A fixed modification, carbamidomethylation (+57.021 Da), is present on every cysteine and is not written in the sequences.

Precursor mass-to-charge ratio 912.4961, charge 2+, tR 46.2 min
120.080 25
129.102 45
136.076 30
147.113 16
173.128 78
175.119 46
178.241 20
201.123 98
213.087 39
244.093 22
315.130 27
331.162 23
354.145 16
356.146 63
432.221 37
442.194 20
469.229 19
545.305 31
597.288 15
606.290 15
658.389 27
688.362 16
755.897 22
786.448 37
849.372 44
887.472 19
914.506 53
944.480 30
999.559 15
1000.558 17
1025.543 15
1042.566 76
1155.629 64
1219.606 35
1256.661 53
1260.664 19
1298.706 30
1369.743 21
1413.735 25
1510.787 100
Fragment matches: y1 +R at 175.119, y3 +QE at 432.221, y4 +I at 545.305, y5 +L at 658.389, y6 +Q at 786.448, y7 +Q at 914.506, y8 +Q at 1042.566, y10 +E[+14.0157]L at 1298.706, y11 +D at 1413.735, y12 +P at 1510.787, y12++ at 755.897, b2 +TV at 201.123, y8-NH3 at 1025.543, a2 at 173.128, int PD at 213.087, int PDE[+14.0157] at 356.146, int LPDE[+14.0157] at 469.229, int PDE[+14.0157]LQ at 597.288
First choice: TVLPDE[+14.0157]LQQQLIQER
Certainty: fairly confident, 90%
Lower-ranked matches: none close
Modified residues: methylation on E6
Calculated mass: 1822.9789 Da
Error: -0.7 ppm
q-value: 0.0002
Residues the ladder does not order: T1-V2, E6-L7, Q13-E14

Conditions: The sample was prepared from Prevotella intermedia ATCC 25611 = DSM 20706. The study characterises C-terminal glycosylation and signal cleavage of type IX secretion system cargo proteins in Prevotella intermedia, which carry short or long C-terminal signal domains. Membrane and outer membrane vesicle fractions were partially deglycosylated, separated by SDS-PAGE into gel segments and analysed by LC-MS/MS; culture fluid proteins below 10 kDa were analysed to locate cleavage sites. Recorded for this sample: strain: ATCC 25611; medium: brain-heart infusion and tryptic soy broth with hemin, vitamin K and cysteine; time: 24 h growth. enzyme=trypsin. Instrument | Orbitrap Fusion Lumos.